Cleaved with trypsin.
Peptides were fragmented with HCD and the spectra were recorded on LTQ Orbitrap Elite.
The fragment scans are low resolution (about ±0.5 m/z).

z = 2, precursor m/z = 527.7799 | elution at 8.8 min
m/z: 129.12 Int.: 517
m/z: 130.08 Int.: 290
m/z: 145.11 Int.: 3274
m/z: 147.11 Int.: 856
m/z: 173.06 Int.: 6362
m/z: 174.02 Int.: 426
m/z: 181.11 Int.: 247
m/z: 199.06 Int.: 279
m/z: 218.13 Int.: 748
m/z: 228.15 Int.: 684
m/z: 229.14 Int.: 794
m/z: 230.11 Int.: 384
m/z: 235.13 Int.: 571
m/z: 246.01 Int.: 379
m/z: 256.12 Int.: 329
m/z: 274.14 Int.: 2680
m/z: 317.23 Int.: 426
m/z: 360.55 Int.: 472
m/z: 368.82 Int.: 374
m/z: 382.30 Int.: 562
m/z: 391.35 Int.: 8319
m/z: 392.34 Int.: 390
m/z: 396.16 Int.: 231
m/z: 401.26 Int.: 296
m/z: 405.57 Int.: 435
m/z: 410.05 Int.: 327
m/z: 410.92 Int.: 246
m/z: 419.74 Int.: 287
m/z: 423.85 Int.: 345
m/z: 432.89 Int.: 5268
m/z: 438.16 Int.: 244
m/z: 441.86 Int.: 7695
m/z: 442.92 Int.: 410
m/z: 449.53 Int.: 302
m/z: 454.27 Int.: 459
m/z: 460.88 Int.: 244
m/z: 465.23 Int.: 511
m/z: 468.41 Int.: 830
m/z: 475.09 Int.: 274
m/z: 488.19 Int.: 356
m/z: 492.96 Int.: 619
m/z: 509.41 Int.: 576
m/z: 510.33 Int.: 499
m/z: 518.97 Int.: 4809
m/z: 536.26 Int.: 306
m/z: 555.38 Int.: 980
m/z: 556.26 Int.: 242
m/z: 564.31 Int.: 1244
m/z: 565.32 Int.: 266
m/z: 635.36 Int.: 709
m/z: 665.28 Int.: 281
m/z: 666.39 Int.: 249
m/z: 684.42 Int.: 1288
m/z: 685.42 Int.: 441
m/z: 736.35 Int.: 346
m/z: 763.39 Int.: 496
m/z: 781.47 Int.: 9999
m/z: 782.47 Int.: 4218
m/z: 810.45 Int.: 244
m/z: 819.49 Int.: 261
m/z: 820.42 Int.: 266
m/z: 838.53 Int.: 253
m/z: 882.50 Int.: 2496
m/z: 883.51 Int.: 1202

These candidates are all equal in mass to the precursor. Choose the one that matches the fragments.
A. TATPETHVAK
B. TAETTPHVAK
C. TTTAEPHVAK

Candidate A. Matched b and y ions per candidate: 12 for A, 7 for B and 4 for C.

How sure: secure
Ion assignments:
- y1 +K, 147.11
- y2 +A, 218.13
- y3 +V, 317.23
- y4 +H, 454.27
- y5 +T, 555.38
- y6 +E, 684.42
- y7 +P, 781.47
- y7 2+, 391.35
- y8 +T, 882.50
- y8 2+, 441.86
- b2 +TA, 173.06
- b3 +T, 274.14
- y1-H2O, 129.12
- y7-H2O, 763.39
- y8-H2O 2+, 432.89
- y9-H2O 2+, 468.41
- b3-H2O, 256.12
- b8-H2O, 819.49
- a2, 145.11
- precursor-H2O 2+, 518.97
- y5 iso1, 556.26
- y6 iso1, 685.42
- y7 iso1, 782.47
- y8 iso1, 883.51